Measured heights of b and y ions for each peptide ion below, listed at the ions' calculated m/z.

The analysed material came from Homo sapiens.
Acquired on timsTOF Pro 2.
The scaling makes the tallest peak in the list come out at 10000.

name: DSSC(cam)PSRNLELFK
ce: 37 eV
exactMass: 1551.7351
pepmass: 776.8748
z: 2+
mzs: [294.181, 407.265, 536.308, 1006.568, 1017.442, 1146.484, 1259.568, 1406.637]
intensities: [6167, 4934, 7012, 3831, 7271, 4805, 10000, 9805]
assignment: ["y2+", "y3+", "y4+", "y8+", "b9+", "b10+", "b11+", "b12+"]

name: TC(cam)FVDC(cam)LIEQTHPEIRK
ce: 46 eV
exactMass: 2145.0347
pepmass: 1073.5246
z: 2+
mzs: [416.298, 623.249, 642.393, 880.500, 1008.559, 1250.685, 1363.769, 1504.656, 1523.800]
intensities: [10000, 9043, 6958, 5391, 2869, 4348, 3391, 5044, 4871]
assignment: ["y3+", "b5+", "y5+", "y7+", "y8+", "y10+", "y11+", "b12+", "y12+"]

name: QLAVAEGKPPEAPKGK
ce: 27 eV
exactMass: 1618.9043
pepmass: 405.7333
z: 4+
mzs: [332.229, 363.711, 412.237, 412.255, 429.282, 500.319, 629.362, 669.357, 726.414, 823.467, 1008.584]
intensities: [3904, 5762, 7573, 4429, 5098, 3667, 3523, 4761, 2856, 10000, 3381]
assignment: ["y3+", "y7++", "y8++", "b4+", "y4+", "y5+", "y6+", "b7+", "y7+", "y8+", "y10+"]

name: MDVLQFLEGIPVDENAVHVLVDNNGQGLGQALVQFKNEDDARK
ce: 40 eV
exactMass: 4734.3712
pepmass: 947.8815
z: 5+
mzs: [247.075, 346.143, 374.251, 459.227, 587.286, 604.305, 731.886, 733.348, 734.354, 767.405, 847.390, 847.438, 859.945, 916.487, 944.997, 976.481, 1009.027, 1033.502, 1037.537, 1122.554, 1146.586, 1151.580, 1160.106, 1209.094, 1217.620, 1243.639, 1315.170, 1331.663, 1533.802]
intensities: [6050, 5483, 3347, 4153, 2178, 3628, 3589, 3953, 7056, 5000, 3872, 3225, 4678, 2944, 10000, 2460, 3992, 3105, 5322, 2339, 1290, 2944, 4556, 2903, 1733, 3589, 3508, 1976, 1896]
assignment: ["b2+", "b3+", "y3+", "b4+", "b5+", "y5+", "y12++", "y6+", "b6+", "y13++", "y7+", "b7+", "y15++", "y16++", "y17++", "b8+", "y18++", "b9+", "y19++", "y9+", "b10+", "y21++", "b21++", "y22++", "b22++", "b11+", "y24++", "b24++", "y13+"]

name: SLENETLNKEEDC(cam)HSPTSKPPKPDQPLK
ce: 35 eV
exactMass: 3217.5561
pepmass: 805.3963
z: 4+
mzs: [349.198, 485.308, 510.298, 573.251, 674.299, 697.388, 716.912, 760.428, 825.483, 922.536, 1019.588, 1287.606, 1402.633]
intensities: [10000, 4148, 9258, 3186, 741, 5703, 7407, 2742, 7480, 3853, 4443, 6963, 1111]
assignment: ["y6++", "y4+", "y9++", "b5+", "b6+", "y6+", "y13++", "y14++", "y7+", "y8+", "y9+", "b11+", "b12+"]

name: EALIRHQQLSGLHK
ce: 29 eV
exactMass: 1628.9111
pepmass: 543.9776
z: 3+
mzs: [201.087, 284.172, 314.171, 360.711, 427.255, 454.277, 455.759, 488.770, 524.288, 541.309, 545.312, 583.356, 588.828, 602.339, 617.339, 654.393, 658.881, 673.881, 715.423, 720.415, 742.410, 750.942, 782.452, 848.474, 1047.569, 1233.670]
intensities: [2961, 2925, 2491, 3467, 903, 1444, 5630, 5088, 3394, 4548, 3755, 3176, 3862, 4548, 6138, 2455, 10000, 4478, 2418, 3972, 4006, 2202, 3826, 2744, 1697, 975]
assignment: ["b2+", "y2+", "b3+", "b6++", "b4+", "y4+", "y8++", "b8++", "y9++", "y5+", "b9++", "b5+", "b10++", "y10++", "b11++", "y6+", "y11++", "b12++", "y12++", "b6+", "b13++", "y13++", "y7+", "b7+", "y9+", "b11+"]

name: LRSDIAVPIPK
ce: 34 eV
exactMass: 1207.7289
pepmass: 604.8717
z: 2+
mzs: [244.166, 454.302, 472.251, 656.373, 755.441, 852.494, 852.519, 939.551, 965.578]
intensities: [5581, 3198, 4709, 8662, 10000, 2966, 3140, 2267, 5347]
assignment: ["y2+", "y4+", "b4+", "b6+", "b7+", "b8+", "y8+", "y9+", "b9+"]

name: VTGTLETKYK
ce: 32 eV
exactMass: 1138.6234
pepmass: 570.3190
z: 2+
mzs: [310.176, 359.193, 438.271, 472.277, 539.319, 601.319, 668.361, 781.445, 830.462, 882.493, 939.515, 993.525, 1040.562]
intensities: [1180, 4802, 5366, 2922, 5957, 2612, 5225, 4690, 1602, 1910, 10000, 2219, 4746]
assignment: ["y2+", "b4+", "y3+", "b5+", "y4+", "b6+", "y5+", "y6+", "b8+", "y7+", "y8+", "b9+", "y9+"]

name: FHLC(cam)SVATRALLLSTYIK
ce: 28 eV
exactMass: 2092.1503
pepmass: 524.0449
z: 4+
mzs: [285.135, 524.308, 536.771, 558.249, 572.290, 611.340, 628.832, 645.281, 675.411, 685.374, 741.916, 744.350]
intensities: [2629, 3706, 4785, 3103, 3665, 10000, 5000, 2673, 2673, 4741, 3706, 2371]
assignment: ["b2+", "y4+", "b9++", "b4+", "b10++", "y5+", "b11++", "b5+", "y12++", "b12++", "b13++", "b6+"]

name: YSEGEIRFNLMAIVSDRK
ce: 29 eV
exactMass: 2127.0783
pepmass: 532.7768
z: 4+
mzs: [303.214, 380.145, 394.735, 418.201, 505.273, 548.757, 604.341, 605.299, 670.819, 706.337, 717.425, 788.462, 874.977, 919.503, 939.499, 1096.506, 1209.590, 1293.698]
intensities: [5161, 3494, 3708, 6289, 4409, 7529, 7256, 5859, 7471, 6880, 3818, 4731, 10000, 4839, 7095, 4517, 5376, 591]
assignment: ["y2+", "b3+", "y7++", "b7++", "y4+", "b9++", "y5+", "b10++", "b11++", "b12++", "y6+", "y7+", "y15++", "y8+", "y16++", "b9+", "b10+", "y11+"]

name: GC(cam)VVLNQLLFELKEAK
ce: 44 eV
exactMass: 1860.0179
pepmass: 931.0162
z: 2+
mzs: [218.059, 317.128, 347.193, 416.196, 475.287, 529.280, 588.372, 643.323, 717.414, 771.382, 864.483, 884.466, 977.567, 997.550, 1090.651, 1144.618, 1218.709, 1332.752, 1445.836, 1643.883]
intensities: [6895, 7930, 5791, 4551, 9033, 5103, 3518, 2413, 690, 2966, 6138, 6343, 4138, 5586, 5103, 4070, 1655, 10000, 3447, 5381]
assignment: ["b2+", "b3+", "y3+", "b4+", "y4+", "b5+", "y5+", "b6+", "y6+", "b7+", "y7+", "b8+", "y8+", "b9+", "y9+", "b10+", "y10+", "y11+", "y12+", "b14+"]

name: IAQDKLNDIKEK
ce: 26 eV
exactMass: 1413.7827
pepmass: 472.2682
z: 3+
mzs: [428.214, 430.248, 494.295, 517.334, 551.809, 615.838, 651.357, 746.404, 859.488, 898.463, 987.583, 1102.610]
intensities: [4927, 4536, 7173, 3853, 10000, 5317, 6489, 4585, 2537, 2439, 3853, 5269]
assignment: ["b4+", "y7++", "y8++", "y4+", "y9++", "y10++", "y11++", "y6+", "y7+", "b8+", "y8+", "y9+"]

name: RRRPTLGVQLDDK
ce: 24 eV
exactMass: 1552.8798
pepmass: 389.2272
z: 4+
mzs: [262.140, 377.167, 390.751, 419.262, 468.796, 469.311, 490.251, 532.825, 618.309, 646.881, 704.394]
intensities: [5156, 7949, 6367, 9946, 7998, 4736, 4263, 10000, 3474, 6055, 5317]
assignment: ["y2+", "y3+", "b6++", "b7++", "b8++", "b3+", "y4+", "b9++", "y5+", "b11++", "b12++"]

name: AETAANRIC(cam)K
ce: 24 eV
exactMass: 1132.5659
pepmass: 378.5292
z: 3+
mzs: [307.143, 381.208, 414.222, 416.727, 467.250, 531.772, 576.329, 690.372, 761.409, 832.446, 933.493]
intensities: [10000, 5820, 3757, 6880, 6084, 6084, 6665, 5342, 2964, 1534, 2910]
assignment: ["y2+", "y6++", "b8++", "y7++", "y8++", "y9++", "y4+", "y5+", "y6+", "y7+", "y8+"]